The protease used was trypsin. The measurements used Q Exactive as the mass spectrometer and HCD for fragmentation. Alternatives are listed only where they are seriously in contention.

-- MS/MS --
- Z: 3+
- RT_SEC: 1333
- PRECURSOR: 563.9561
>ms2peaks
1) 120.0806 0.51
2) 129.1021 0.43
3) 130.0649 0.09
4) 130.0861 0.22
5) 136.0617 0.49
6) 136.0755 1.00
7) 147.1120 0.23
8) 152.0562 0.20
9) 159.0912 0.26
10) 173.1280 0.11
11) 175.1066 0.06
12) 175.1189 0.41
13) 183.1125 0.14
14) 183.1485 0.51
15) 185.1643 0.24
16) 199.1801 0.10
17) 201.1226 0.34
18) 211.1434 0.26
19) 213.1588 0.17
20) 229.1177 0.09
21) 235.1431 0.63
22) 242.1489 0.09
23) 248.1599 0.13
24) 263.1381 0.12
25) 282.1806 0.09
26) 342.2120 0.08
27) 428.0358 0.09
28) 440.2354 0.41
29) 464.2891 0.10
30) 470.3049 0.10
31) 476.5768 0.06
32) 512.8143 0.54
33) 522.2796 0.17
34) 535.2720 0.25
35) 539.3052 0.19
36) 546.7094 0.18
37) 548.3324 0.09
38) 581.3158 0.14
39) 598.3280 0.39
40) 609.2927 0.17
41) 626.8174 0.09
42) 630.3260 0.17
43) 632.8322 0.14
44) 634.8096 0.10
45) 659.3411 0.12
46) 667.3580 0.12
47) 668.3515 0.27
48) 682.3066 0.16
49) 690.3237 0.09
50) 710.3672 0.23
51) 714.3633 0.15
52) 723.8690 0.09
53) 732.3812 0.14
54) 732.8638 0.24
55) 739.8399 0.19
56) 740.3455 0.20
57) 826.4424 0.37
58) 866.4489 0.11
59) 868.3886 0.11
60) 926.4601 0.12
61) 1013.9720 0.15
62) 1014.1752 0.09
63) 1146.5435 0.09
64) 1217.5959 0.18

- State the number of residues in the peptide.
  16 amino acid residues.

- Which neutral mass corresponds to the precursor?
  First m/z − 1.00728, then × 3: 1688.846 Da.

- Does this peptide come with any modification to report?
  No modifications to list.

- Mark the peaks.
  175.1189 [y1]; 440.2354 [y4]; 539.3052 [y5]; 667.3580 [y6]; 926.4601 [y9]; 1146.5435 [y11]; 609.2927 [y12^2+]; 714.3633 [y14^2+]; 476.5768 [y14^3+]; 263.1381 [b2]; 522.2796 [y5-NH3]; 235.1431 [a2]; 242.1489 [IAG internal]; 282.1806 [PIA internal]; 136.0755 [immonium Y]

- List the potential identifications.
  VYPIAGYGAMQVGAHR
Confidence in the match: 99%